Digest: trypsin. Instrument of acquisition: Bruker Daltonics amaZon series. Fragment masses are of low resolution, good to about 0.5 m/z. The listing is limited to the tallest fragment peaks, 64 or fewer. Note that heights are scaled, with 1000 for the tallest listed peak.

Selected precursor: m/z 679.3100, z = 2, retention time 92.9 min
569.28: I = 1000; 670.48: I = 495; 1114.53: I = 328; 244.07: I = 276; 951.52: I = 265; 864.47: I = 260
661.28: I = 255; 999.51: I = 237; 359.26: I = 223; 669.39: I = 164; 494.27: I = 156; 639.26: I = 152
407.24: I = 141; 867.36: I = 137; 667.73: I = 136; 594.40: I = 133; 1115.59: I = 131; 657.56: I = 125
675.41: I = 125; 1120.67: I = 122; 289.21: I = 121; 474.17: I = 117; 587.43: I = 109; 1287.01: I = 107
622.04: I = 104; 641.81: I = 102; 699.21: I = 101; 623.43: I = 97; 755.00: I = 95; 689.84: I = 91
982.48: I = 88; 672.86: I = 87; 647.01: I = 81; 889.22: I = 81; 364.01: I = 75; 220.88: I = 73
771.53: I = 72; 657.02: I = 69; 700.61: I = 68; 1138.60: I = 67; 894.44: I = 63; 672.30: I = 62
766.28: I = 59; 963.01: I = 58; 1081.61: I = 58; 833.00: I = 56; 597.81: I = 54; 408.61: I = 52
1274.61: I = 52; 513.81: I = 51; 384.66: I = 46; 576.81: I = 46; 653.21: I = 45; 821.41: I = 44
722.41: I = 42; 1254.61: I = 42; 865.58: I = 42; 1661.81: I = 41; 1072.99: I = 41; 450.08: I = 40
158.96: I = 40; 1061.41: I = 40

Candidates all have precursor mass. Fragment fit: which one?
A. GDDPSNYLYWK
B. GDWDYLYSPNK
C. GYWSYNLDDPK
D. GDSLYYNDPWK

Choose C, GYWSYNLDDPK.

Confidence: 99%
Fragment ions: 569.28 y9^2+, 670.48 prec-H2O^2+, 1114.53 b9, 244.07 y2, 951.52 y8, 864.47 y7, 999.51 b8, 359.26 y3, 494.27 b4, 639.26 b5-H2O, 407.24 b3, 867.36 b7-NH3, 1115.59 b9 iso1, 474.17 y4, 587.43 y5, 641.81 y10-H2O^2+, 982.48 b8-NH3, 771.53 b6, 865.58 y7 iso1